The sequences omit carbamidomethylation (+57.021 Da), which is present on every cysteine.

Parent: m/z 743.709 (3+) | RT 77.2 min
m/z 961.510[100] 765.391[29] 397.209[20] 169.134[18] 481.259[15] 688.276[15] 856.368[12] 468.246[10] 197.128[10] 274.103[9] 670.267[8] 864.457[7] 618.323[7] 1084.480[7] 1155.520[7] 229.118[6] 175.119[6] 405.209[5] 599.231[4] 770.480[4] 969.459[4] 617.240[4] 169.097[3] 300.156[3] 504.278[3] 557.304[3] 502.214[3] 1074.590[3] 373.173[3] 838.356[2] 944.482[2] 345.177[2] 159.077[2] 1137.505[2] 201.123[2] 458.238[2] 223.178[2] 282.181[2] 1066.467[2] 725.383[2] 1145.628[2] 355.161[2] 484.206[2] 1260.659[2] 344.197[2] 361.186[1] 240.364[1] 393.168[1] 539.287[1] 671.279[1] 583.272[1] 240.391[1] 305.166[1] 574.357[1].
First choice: TGDVEDAPALDALPVFNVTER (99%)
PTMs: none; Monoisotopic mass: 2228.0961 Da; Intensity explained: 95%; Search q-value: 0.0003; Stretches of unproven order: T1-G2, P8-A9, T19-E20
Peak labels: 175.119 [y1] | 405.209 [y3] | 504.278 [y4] | 618.323 [y5] | 765.391 [y6] | 864.457 [y7] | 961.510 [y8] | 481.259 [y8^2] | 1074.590 [y9] | 1145.628 [y10] | 1260.659 [y11] | 159.077 [b2] | 274.103 [b3] | 373.173 [b4] | 502.214 [b5] | 617.240 [b6] | 688.276 [b7] | 856.368 [b9] | 969.459 [b10] | 1084.480 [b11] | 1155.520 [b12] | 944.482 [y8-17] | 355.161 [b4-18] | 484.206 [b5-18] | 599.231 [b6-18] | 670.267 [b7-18] | 838.356 [b9-18] | 1066.467 [b11-18] | 1137.505 [b12-18] | 345.177 [a4] | 169.097 [internal AP] | 169.134 [internal PV-28] | 197.128 [internal PV] | 201.123 [internal VT] | 229.118 [internal VE] | 282.181 [internal PAL] | 300.156 [internal ALD] | 344.197 [internal PVF] | 361.186 [internal VFN] | 397.209 [internal PALD] | 458.238 [internal PVFN] | 468.246 [internal PALDA]

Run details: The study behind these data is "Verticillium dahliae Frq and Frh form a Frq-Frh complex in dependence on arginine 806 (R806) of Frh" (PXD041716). The biological material was derived from Verticillium dahliae JR2. The protein sample was treated with trypsin for digestion. Mass spectrometer: Q Exactive HF. Fragmentation method: HCD.